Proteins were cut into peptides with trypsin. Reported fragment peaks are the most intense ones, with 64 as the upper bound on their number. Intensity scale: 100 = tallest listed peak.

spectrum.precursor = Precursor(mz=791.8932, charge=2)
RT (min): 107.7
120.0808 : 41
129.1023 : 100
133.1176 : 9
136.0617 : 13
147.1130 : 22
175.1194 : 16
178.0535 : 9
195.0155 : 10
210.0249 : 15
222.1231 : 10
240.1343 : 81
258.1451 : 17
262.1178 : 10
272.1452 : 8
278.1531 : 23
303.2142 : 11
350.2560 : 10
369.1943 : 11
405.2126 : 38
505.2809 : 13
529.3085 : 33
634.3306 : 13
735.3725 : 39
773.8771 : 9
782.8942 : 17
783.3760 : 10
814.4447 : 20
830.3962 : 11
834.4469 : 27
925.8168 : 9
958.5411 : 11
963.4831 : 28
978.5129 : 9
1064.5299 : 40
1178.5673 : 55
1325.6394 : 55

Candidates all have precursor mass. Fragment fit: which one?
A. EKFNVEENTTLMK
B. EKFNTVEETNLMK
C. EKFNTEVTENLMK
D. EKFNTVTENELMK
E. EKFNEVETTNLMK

Candidate C. Matched b and y ions: 7 for A, 10 for B, 12 for C, 9 for D and 8 for E.

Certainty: confident, 99%
What each peak is: F immonium at 120.08, y1-H2O at 129.10, y1 at 147.11, b2-H2O at 240.13, b2 at 258.15, int FN at 262.12, y2 at 278.15, b3 at 405.21, y4 at 505.28, y5 at 634.33, y6 at 735.37, prec-H2O 2+ at 782.89, prec-NH3 2+ at 783.38, b7-H2O at 830.40, y7 at 834.45, y8 at 963.48, y9 at 1064.53, y10 at 1178.57, y11 at 1325.64